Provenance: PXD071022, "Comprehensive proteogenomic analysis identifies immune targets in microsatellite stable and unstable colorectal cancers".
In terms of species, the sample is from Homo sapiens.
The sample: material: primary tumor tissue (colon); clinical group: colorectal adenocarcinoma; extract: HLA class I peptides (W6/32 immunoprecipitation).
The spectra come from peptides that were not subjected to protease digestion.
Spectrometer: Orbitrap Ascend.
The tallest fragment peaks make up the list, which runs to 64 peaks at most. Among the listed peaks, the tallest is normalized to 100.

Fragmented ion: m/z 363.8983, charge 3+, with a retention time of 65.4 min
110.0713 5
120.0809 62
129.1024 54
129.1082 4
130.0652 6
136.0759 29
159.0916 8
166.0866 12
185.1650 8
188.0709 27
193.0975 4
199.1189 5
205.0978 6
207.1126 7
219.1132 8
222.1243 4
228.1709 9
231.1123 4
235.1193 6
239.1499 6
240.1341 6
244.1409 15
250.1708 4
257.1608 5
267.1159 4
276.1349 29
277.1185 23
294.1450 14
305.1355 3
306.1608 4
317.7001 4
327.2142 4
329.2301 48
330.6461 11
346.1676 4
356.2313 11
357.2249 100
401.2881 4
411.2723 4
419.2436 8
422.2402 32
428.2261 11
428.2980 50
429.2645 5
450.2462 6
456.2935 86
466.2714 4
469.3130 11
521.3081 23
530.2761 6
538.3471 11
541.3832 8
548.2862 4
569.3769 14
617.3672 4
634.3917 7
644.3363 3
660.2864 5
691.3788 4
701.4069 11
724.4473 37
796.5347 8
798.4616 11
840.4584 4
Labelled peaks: 166.0866 -> y_1 | 294.1450 -> y_2 | 422.2402 -> y_3 | 521.3081 -> y_4 | 634.3917 -> y_5 | 317.7001 -> y_5++ | 244.1409 -> b_2 | 357.2249 -> b_3 | 456.2935 -> b_4 | 569.3769 -> b_5 | 796.5347 -> b_7 | 276.1349 -> y_2-H2O | 277.1185 -> y_2-NH3 | 617.3672 -> y_5-NH3 | 329.2301 -> a_3 | 428.2980 -> a_4 | 541.3832 -> a_5 | 228.1709 -> int. VK | 257.1608 -> int. KQ | 356.2313 -> int. VKQ | 469.3130 -> int. LVKQ | 120.0809 -> immonium F
Hits:
1) RSLVLVKQF, 99%
Monoisotopic mass: 1088.6706 Da
Error: +2.2 ppm
Protein's organism: Homo sapiens
Measured neutral mass: 1088.673 Da
Order not shown by the fragments: R1-S2